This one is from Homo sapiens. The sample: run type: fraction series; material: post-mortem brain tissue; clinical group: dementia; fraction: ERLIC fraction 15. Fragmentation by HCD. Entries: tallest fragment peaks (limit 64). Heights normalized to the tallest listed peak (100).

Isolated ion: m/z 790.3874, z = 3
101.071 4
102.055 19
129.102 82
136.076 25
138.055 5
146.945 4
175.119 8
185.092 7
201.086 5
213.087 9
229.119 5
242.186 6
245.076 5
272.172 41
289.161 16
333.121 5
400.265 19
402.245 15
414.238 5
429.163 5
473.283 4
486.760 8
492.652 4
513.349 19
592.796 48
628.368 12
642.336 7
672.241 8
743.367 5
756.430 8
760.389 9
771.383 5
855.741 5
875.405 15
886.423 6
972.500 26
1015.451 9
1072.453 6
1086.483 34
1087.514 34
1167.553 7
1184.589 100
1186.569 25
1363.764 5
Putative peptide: LKGDVEEDEAVPDSEQDIKPR
Match confidence: 0.99
Competing matches: none
Backbone bonds with an ion: 15 of 20
Observed mass: 2368.140 Da
Fragment matches: imm. Q 101.07, imm. E 102.06, y1 175.12, int PD-28 185.09, int EA 201.09, int PD 213.09, int VE 229.12, b2 242.19, int ED 245.08, y2 272.17, y3 400.27, b4 414.24, int PDSE 429.16, y8^2 486.76, y4 513.35, y10^2 592.80, y5 628.37, b6 642.34, int PDSEQD 672.24, y6 756.43, b7 771.38, b8 886.42, y8 972.50, b9 1015.45, b10 1086.48, b11-18 1167.55, y10 1184.59